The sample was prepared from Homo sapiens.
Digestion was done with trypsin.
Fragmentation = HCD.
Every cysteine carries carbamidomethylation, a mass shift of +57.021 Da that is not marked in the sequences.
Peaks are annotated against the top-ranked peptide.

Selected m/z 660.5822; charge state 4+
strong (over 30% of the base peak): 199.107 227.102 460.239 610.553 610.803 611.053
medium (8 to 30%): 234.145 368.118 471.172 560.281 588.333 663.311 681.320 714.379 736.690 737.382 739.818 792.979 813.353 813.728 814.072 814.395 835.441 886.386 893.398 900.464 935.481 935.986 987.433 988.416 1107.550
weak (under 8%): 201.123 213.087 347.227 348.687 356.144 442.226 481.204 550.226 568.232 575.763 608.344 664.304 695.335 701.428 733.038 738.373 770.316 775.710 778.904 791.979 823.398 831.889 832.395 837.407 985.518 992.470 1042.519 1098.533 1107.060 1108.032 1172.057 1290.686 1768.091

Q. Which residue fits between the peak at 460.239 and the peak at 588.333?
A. Difference 128.094, in line with lysine (K) (residue mass 128.095).

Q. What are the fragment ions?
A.
b2	201.123
y2	234.145
PEE internal	356.144
y4-H2O	442.226
y4	460.239
PEED internal	471.172
y5	588.333
y21++++	610.553
y21++++ M+1	610.803
y21++++ M+2	611.053
y6	701.428
y12++	714.379
y19+++	738.373
y13++	778.904
y21+++	813.728
b8-H2O	823.398
y14++	835.441
y16++	935.481
y16++ M+1	935.986
y18++	1042.519
y19-NH3++	1098.533
y19++	1107.060
y11	1290.686

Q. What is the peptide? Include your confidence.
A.
1) SLPEEDVAEIQ[Deamidated]HAEEFLIKPESK	99%